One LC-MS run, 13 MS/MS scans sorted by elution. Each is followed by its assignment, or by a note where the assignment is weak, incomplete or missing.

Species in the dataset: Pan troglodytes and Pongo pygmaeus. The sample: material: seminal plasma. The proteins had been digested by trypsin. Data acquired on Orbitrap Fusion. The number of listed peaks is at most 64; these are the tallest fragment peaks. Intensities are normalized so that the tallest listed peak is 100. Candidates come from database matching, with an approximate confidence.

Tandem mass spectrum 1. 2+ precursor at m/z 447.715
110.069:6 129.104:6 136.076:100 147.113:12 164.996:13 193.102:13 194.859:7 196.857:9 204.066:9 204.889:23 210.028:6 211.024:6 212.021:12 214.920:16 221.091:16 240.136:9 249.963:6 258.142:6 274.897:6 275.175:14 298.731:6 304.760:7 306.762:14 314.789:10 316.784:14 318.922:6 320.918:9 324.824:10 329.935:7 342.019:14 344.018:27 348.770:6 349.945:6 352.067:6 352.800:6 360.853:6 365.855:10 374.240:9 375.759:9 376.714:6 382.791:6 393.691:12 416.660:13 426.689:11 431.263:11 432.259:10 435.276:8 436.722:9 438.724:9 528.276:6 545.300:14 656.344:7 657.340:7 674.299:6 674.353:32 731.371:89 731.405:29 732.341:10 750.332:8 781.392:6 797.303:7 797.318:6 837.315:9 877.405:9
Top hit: YGENGVQK
ID confidence: 99%
Molecular formula: C38H59N11O14
Matched intensity: 39%
What each peak is:
- 136.076: Imm-Y
- 731.371: y7
- 674.353: y6
- 221.091: b2
- 545.300: y5
- 275.175: y2
- 147.113: y1
- 431.263: y4
- 374.240: y3
- 656.344: y6-H2O
- 528.276: y5-NH3
- 129.104: y1-H2O
- 258.142: y2-NH3

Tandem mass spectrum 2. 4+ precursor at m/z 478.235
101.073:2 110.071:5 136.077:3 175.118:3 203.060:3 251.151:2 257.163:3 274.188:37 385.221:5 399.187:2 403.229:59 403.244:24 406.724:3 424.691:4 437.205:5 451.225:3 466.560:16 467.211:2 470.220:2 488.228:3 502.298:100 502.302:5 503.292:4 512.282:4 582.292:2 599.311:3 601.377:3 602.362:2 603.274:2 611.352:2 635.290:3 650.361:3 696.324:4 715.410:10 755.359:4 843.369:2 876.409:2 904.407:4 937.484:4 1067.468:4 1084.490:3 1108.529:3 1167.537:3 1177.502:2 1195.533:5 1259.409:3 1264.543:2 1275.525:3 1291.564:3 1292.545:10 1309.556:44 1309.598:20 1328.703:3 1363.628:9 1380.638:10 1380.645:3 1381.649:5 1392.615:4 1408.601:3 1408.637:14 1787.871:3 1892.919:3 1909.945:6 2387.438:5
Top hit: N[Deamidated]SHQNKGHYQNVVEVR
ID confidence: 75%
Runners-up: NSHQN[Deamidated]KGHYQNVVEVR (15%); NSHQ[Deamidated]NKGHYQNVVEVR (5%)
The peaks do not settle the modification site.
What each peak is for the first candidate:
- 502.298: y4
- 403.229: y3
- 1309.556: b11
- 274.188: y2
- 1408.637: b12
- 1292.545: b11-NH3
- 715.410: y6
- 1195.533: b10
- 385.221: y3-H2O
- 110.071: Imm-H
- 904.407: b8
- 1067.468: b9
- 1291.564: b11-H2O
- 1167.537: a10
- 175.118: y1
- 1380.645: a12
- 601.377: y5
- 136.077: Imm-Y
- 257.163: y2-NH3
- 1328.703: y11
- 470.220: b12+++
- 1177.502: b10-H2O
- 876.409: a8
- 399.187: b10+++

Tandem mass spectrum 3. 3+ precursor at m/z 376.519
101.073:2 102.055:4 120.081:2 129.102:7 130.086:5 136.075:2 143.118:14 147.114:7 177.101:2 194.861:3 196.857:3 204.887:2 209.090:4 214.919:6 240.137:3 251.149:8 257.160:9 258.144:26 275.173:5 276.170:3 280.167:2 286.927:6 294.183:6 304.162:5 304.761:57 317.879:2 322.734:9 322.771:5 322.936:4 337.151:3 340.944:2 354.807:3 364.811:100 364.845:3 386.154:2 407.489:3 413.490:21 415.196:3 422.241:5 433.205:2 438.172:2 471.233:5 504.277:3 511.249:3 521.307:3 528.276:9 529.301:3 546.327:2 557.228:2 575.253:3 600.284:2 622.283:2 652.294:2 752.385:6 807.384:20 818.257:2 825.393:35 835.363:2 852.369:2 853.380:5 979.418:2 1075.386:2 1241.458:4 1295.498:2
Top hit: LHYGEN[Ammonia-loss]GVQK
ID confidence: 75%
Runners-up: something unlisted (25%)
What each peak is:
- 825.393: a8
- 258.144: y2-NH3
- 257.160: y2-H2O
- 528.276: y5
- 251.149: b2
- 129.102: y1-H2O
- 147.114: y1
- 130.086: y1-NH3
- 275.173: y2
- 471.233: b4
- 853.380: b8
- 102.055: Imm-E
- 511.249: y5-NH3
- 600.284: b5
- 136.075: Imm-Y
- 835.363: b8-H2O

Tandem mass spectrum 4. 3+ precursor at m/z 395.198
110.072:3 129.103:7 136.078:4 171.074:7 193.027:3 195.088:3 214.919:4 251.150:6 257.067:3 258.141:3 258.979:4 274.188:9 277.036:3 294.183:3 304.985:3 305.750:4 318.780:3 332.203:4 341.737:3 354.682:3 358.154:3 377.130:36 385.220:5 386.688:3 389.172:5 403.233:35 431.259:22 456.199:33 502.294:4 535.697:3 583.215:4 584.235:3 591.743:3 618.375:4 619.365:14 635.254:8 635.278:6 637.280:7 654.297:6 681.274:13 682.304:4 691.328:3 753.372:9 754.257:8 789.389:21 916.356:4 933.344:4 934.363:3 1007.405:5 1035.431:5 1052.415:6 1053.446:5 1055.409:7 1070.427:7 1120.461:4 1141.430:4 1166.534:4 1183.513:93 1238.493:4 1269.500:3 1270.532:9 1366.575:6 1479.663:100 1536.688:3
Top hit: GHYQN[Ammonia-loss]VVEVR
ID confidence: 30%
Runners-up: GHYQ[Ammonia-loss]NVVEVR (10%); something unlisted (60%)
The peaks do not settle the modification site.
What each peak is for the first candidate:
- 403.233: y3
- 274.188: y2
- 654.297: a6
- 385.220: y3-H2O
- 583.215: b5
- 502.294: y4
- 682.304: b6
- 136.078: Imm-Y
- 110.072: Imm-H
- 195.088: b2
- 358.154: b3

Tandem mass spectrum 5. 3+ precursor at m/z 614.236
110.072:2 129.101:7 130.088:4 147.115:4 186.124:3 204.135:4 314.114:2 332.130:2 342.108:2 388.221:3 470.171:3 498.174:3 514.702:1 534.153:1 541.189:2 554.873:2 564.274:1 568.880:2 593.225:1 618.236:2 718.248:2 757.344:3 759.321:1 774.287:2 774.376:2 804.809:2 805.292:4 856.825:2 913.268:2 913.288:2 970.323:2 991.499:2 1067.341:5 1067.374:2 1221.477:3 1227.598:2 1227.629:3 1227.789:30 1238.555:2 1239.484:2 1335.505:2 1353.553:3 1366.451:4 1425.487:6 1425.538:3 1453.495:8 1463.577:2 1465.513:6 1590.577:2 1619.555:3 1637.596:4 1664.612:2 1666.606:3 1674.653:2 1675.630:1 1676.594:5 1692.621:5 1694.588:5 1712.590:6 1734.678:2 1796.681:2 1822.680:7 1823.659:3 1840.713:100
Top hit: DKMMNGGHYTYSENR with a calcium ion in place of two protons (+37.947 Da) (unlocalised)
ID confidence: 35%
Runners-up: something unlisted (65%)
What each peak is:
- 1840.713: precursor
- 1221.477: y10
- 1666.606: b14
- 1335.505: y11
- 110.072: Imm-H

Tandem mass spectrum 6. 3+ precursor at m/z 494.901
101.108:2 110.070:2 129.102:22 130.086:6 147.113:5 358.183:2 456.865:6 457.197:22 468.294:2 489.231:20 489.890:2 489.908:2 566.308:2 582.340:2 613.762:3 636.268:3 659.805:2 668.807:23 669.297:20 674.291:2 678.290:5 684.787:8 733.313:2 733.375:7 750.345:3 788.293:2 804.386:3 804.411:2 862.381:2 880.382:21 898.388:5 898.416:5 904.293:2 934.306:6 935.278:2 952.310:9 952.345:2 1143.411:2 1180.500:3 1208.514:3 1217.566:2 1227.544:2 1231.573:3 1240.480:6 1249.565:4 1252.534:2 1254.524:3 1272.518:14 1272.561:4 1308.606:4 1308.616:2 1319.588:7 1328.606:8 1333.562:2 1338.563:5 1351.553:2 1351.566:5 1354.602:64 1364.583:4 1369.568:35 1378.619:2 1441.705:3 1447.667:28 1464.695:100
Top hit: KSQQYDLNALHK plus a calcium ion in place of two protons (+37.947 Da), site not determined
ID confidence: 25%
Runners-up: something unlisted (75%)
What each peak is:
- 1354.602: y11
- 668.807: b11++
- 129.102: y1-H2O
- 489.231: precursor-NH3+++
- 669.297: y11-NH3++
- 1319.588: b11-NH3
- 130.086: y1-NH3
- 147.113: y1
- 1249.565: y10-H2O
- 788.293: b6
- 110.070: Imm-H
- 582.340: y5
- 101.108: a1
- 659.805: b11-H2O++
- 468.294: y4

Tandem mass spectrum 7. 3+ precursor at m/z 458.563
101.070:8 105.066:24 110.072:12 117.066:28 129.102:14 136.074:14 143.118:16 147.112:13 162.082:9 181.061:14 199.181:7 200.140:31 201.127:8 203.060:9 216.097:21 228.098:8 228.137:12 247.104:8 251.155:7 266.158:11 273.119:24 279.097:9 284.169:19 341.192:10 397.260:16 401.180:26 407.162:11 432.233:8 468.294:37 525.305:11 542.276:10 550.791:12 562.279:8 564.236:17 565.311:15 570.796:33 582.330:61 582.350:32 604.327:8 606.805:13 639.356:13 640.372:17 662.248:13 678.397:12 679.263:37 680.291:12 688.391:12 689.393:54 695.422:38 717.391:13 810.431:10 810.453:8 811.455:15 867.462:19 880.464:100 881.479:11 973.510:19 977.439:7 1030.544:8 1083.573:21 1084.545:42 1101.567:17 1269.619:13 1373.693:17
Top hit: [Carbamidomethyl]-SQQYDLNALHK
ID confidence: 75%
Runners-up: something unlisted (25%)
What each peak is:
- 582.330: y5
- 1084.545: y9-NH3
- 695.422: y6
- 468.294: y4
- 679.263: b5
- 117.066: a1
- 401.180: b3
- 273.119: b2
- 1083.573: y9-H2O
- 973.510: y8
- 284.169: y2
- 1101.567: y9
- 564.236: b4
- 397.260: y3
- 565.311: y5-NH3
- 129.102: y1-H2O
- 136.074: Imm-Y
- 662.248: b5-NH3
- 147.112: y1
- 606.805: y10-NH3++
- 110.072: Imm-H
- 678.397: y6-NH3
- 542.276: y9-H2O++
- 279.097: internal YD
- 810.453: y7
- 101.070: Imm-Q
- 977.439: b8

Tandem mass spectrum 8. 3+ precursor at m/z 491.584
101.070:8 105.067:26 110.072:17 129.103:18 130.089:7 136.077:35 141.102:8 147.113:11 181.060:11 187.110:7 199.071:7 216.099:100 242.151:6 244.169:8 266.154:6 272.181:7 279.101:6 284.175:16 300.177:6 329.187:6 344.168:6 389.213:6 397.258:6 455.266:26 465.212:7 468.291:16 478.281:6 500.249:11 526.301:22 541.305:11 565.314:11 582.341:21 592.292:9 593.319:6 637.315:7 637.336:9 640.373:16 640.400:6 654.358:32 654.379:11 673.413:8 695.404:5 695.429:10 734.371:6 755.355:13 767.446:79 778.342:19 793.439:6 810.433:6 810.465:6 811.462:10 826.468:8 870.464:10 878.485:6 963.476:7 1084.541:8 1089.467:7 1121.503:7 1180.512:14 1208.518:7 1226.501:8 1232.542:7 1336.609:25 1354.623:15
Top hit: KS[Formyl]QQYDLNALHK
ID confidence: 80%
Runners-up: something unlisted (20%)
What each peak is:
- 136.077: Imm-Y
- 582.341: y5
- 778.342: b6
- 129.103: y1-H2O
- 110.072: Imm-H
- 284.175: y2
- 468.291: y4
- 147.113: y1
- 500.249: b4
- 565.314: y5-NH3
- 695.429: y6
- 1084.541: y9-NH3
- 130.089: y1-NH3
- 397.258: y3
- 810.465: y7

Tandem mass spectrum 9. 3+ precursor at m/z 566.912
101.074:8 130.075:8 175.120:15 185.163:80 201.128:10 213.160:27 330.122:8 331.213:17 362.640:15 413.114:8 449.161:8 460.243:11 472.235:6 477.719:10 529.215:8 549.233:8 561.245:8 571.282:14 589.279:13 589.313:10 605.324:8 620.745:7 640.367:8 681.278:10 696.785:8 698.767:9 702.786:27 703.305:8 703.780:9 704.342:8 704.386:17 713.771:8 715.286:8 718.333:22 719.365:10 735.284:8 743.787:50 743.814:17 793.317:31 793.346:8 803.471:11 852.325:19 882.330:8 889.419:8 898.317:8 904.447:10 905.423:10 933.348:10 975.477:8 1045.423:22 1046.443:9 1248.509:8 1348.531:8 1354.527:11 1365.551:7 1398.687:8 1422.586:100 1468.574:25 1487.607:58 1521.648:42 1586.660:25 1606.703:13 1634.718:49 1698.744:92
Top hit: LVGGPM[Oxidation]DASVEEEGVR with a calcium ion in place of two protons (+37.947 Da); the site is not settled
ID confidence: 90%
What each peak is:
- 1422.586: y14-CH4SO
- 185.163: a2
- 743.787: y14++
- 1521.648: y15-CH4SO
- 793.317: y15++
- 213.160: b2
- 1468.574: y14-H2O
- 718.333: y6
- 331.213: y3
- 175.120: y1
- 571.282: b6
- 460.243: y4
- 1354.527: y12-H2O
- 904.447: y8
- 1046.443: b11-CH4SO
- 735.284: y14-NH3++
- 561.245: precursor-NH3+++
- 715.286: y13++
- 882.330: b9
- 975.477: y9
- 1365.551: y13-CH4SO

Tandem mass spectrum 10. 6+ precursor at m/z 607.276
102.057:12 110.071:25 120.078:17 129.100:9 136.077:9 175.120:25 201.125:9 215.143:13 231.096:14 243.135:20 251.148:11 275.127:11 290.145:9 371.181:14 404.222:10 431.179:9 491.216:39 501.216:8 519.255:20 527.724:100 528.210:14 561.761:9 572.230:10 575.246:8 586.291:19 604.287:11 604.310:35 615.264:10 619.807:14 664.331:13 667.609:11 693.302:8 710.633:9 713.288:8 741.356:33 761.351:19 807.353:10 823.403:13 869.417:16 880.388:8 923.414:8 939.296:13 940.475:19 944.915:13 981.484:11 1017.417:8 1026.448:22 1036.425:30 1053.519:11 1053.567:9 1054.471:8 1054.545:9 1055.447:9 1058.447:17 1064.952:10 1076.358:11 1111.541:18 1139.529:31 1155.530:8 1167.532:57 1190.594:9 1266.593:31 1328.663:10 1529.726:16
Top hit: [Formyl]-HQHGSHGGLDIVIIEEEDDSDHHLAQHLSNDR
ID confidence: 80%
Runners-up: HQHGS[Formyl]HGGLDIVIIEEEDDSDHHLAQHLSNDR (5%); something unlisted (15%)
The peaks do not settle the modification site.
What each peak is for the first candidate:
- 527.724: b10++
- 1167.532: b11
- 491.216: y4
- 604.310: y5
- 741.356: y6
- 1139.529: a11
- 1266.593: b12
- 1036.425: b10-H2O
- 175.120: y1
- 110.071: Imm-H
- 243.135: internal IE
- 586.291: y5-H2O
- 940.475: y8
- 1529.726: y13
- 869.417: y7
- 371.181: y6++
- 664.331: y11++
- 944.915: y16++
- 251.148: internal HL
- 604.287: precursor-H2O^6
- 1064.952: y18-H2O++
- 201.125: internal LS
- 290.145: y2
- 431.179: b3
- 1190.594: y10
- 1155.530: b31+++
- 880.388: y15++
- 501.216: internal IEEE

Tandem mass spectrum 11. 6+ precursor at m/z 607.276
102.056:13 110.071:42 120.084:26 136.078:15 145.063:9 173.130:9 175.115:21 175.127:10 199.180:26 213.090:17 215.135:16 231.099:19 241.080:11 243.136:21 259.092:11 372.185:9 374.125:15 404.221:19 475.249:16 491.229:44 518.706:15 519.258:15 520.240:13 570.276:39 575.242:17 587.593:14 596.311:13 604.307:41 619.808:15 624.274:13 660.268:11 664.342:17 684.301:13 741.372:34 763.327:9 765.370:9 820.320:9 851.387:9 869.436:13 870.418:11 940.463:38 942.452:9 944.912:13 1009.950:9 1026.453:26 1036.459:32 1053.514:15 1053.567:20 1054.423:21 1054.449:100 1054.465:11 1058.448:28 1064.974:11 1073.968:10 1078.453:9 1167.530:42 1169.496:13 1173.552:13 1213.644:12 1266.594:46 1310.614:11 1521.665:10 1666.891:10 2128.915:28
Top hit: no confident match

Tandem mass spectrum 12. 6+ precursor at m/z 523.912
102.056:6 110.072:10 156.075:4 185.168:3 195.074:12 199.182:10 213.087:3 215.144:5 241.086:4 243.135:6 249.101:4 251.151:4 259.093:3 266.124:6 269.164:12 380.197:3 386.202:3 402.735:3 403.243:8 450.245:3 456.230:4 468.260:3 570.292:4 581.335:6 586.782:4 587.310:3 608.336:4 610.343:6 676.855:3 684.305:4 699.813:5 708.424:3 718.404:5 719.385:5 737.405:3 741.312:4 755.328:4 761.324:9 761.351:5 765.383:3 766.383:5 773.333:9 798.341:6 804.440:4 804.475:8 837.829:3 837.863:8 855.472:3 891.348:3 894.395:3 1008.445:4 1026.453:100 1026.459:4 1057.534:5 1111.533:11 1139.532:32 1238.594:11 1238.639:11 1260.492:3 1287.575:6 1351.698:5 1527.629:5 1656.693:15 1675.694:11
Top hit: HQHGSHGGLDIVIIEEEDDSDHHLAQHL
ID confidence: 99%
Molecular formula: C133H200N42O47
Matched intensity: 64%
What each peak is:
- 1026.453: b10
- 1139.532: b11
- 1656.693: y14-H2O
- 269.164: y2
- 1238.594: b12
- 110.072: Imm-H
- 773.333: y13++
- 837.863: y14++
- 798.341: b8
- 266.124: b2
- 243.135: internal IE
- 581.335: y5
- 102.056: Imm-E
- 1287.575: y11
- 1057.534: y9
- 1527.629: y13-H2O
- 699.813: y12-H2O++
- 718.404: y6
- 1351.698: b13
- 251.151: y2-H2O
- 586.782: y10++
- 1008.445: b10-H2O
- 249.101: b2-NH3
- 684.305: b6
- 741.312: b7
- 468.260: y4
- 259.093: internal EE
- 855.472: y7
- 894.395: y15++
- 380.197: y3-NH3
- 450.245: y4-H2O

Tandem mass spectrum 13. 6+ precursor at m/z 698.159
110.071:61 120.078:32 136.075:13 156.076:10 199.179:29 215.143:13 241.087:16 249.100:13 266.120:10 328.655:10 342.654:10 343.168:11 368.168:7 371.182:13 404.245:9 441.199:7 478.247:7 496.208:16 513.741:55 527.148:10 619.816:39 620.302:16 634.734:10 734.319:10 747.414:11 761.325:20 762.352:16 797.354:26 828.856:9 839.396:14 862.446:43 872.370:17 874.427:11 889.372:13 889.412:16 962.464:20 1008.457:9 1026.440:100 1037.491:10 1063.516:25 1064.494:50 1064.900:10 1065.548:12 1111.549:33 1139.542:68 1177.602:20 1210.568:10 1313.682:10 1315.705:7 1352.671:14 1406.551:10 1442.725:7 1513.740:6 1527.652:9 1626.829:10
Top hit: HQHGSHGGLDIVIIEEEDDSDHHLAQHLSN[Deamidated]DRNPLFT
ID confidence: 90%
Molecular formula: C178H267N55O63
Matched intensity: 49%
What each peak is:
- 1026.440: b10
- 1139.542: b11
- 110.071: Imm-H
- 1064.494: y9
- 862.446: y7
- 619.816: b12++
- 1111.549: a11
- 120.078: Imm-F
- 1177.602: y10
- 249.100: b2-NH3
- 747.414: y6
- 266.120: b2
- 342.654: b6++
- 1626.829: y14
- 1008.457: b10-H2O
- 1442.725: y12
- 1513.740: y13